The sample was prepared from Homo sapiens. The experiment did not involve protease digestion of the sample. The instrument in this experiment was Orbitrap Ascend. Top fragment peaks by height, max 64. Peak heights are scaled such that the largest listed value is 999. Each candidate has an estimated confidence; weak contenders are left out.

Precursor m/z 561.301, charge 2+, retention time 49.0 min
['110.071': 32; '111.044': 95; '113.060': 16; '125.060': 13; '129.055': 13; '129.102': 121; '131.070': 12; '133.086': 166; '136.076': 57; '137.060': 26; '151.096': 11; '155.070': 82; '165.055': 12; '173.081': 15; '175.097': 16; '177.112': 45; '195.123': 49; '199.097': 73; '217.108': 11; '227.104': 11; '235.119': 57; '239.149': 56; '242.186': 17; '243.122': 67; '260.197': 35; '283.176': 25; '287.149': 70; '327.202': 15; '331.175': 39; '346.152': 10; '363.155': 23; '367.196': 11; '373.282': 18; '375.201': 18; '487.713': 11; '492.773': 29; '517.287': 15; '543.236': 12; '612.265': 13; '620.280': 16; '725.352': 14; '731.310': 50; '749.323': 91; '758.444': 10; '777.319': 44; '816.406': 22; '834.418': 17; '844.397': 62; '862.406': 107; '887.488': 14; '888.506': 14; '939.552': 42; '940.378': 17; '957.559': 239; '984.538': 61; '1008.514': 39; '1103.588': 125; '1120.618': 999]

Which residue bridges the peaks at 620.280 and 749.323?
Measured gap 129.043 versus residue mass 129.043: a match to glutamate (E).

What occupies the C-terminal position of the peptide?
Leucine or isoleucine (L/I)

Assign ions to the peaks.
260.20 y2 +KL; 373.28 y3 +I; 758.44 y7; 887.49 y8 +E; 984.54 y9 +P; 492.77 y9++; 235.12 b2 +HP; 620.28 b6; 749.32 b7 +E; 862.41 b8 +I; 242.19 y2-H2O; 217.11 b2-H2O; 346.15 b3-H2O; 731.31 b7-H2O; 844.40 b8-H2O; 834.42 a8; 110.07 H immonium

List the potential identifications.
HPENAAEIKL
Certainty: confident, 99%
Other contenders: n/a

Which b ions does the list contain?
b2, b6, b7 and b8.

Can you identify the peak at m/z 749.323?
What appears at m/z 749.323 is b7, namely the first 7 residues (HPENAAE), charge 1+.

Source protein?
Signal recognition particle subunit SRP72 (SRP72, O76094), residues 368 to 377.

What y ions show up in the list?
y2, y3, y7, y8 and y9.